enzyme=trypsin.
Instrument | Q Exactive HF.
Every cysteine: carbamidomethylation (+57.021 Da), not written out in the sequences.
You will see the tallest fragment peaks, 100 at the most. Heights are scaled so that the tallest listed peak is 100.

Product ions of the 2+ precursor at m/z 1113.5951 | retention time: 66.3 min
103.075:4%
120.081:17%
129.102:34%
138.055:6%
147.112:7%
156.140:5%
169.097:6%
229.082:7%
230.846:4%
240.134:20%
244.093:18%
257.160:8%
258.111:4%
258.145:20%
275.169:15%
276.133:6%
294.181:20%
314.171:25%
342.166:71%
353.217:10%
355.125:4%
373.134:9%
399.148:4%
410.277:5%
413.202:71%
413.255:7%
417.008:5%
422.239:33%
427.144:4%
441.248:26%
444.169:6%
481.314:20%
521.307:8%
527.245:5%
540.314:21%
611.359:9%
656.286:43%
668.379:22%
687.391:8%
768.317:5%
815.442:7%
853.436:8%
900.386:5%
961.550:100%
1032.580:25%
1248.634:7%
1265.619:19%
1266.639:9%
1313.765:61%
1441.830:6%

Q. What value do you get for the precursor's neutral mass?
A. 2225.176 Da, calculated as (m/z − 1.00728) × 2.

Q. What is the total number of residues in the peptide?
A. A total of 20 residues.

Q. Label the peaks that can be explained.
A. 147.112 [y1]; 275.169 [y2]; 422.239 [y3]; 521.307 [y4]; 668.379 [y5]; 961.550 [y8]; 1032.580 [y9]; 1313.765 [y12]; 1441.830 [y13]; 229.082 [b2]; 342.166 [b3]; 413.202 [b4]; 527.245 [b5]; 656.286 [b6]; 1265.619 [b12]; 853.436 [b16++]; 129.102 [y1-H2O]; 257.160 [y2-H2O]; 258.145 [y2-NH3]; 768.317 [b7-NH3]; 314.171 [a3]; 169.097 [internal PA]; 244.093 [internal NE]; 276.133 [internal FQ]; 294.181 [internal PPV]; 353.217 [internal PAIA]; 355.125 [internal NEE-H2O]; 373.134 [internal NEE]; 410.277 [internal KPAI]; 441.248 [internal PPVF]; 444.169 [internal ANEE]; 540.314 [internal PPVFV]; 120.081 [F immonium]

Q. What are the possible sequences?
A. (ac)-ADLANEEKPAIAPPVFVFQK
Certainty: very strong, 99%

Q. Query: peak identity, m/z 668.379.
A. m/z: 668.379 | Ion: y5 | Description: the last 5 residues (FVFQK), charge 1+

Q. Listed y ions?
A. y1, y2, y3, y4, y5, y8, y9, y12 and y13.